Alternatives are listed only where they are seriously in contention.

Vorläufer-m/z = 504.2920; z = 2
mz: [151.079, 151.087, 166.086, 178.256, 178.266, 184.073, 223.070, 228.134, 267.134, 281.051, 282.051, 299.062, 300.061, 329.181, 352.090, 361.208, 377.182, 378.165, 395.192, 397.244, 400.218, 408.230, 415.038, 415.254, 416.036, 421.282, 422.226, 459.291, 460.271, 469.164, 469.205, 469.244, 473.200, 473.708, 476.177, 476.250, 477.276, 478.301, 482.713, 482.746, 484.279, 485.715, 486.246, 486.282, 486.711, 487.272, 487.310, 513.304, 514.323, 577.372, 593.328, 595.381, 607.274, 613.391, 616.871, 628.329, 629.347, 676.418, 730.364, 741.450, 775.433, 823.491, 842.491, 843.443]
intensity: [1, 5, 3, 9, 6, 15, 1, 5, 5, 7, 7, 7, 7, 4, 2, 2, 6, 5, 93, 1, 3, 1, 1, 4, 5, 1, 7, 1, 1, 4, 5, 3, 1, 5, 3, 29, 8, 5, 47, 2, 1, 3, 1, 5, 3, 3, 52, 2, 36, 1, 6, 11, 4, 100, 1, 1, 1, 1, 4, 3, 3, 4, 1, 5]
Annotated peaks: {"y1 +F": 166.086, "y2 +T": 267.134, "y3 +Q": 395.192, "y5 +VV": 593.328, "b4": 415.254, "b5 +V": 514.323, "b6 +V": 613.391, "b7 +Q": 741.450, "b8 +T": 842.491, "y3-H2O": 377.182, "y3-NH3": 378.165, "y4-H2O": 476.250, "y7-H2O": 775.433, "b4-H2O": 397.244, "b6-H2O": 595.381, "int. VQ": 228.134, "int. VQT": 329.181}
Sequence: ITTVVVQTF - near certain
Molecular formula: C47H78N10O14
Theoretical neutral mass: 1006.5699 Da
Mass error: -0.4 ppm
Bond coverage: 5 of 8
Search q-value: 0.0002
Source protein: AP-4 complex subunit beta-1 (AP4B1, Q9Y6B7)
Residues: 397-405
Organism: Homo sapiens
Order taken from the database: I1-V4

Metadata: The origin of the sample is Homo sapiens. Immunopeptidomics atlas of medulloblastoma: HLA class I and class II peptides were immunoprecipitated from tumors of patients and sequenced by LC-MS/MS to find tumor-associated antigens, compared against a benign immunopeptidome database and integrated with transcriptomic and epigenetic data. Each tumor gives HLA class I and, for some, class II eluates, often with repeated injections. The sample: material: brain tumor tissue; clinical group: medulloblastoma; extract: HLA class I immunoprecipitation (W6/32). Take into account that no protease digestion was applied to these peptides. Spectra were acquired by CID fragmentation; the instrument was Orbitrap Fusion Lumos.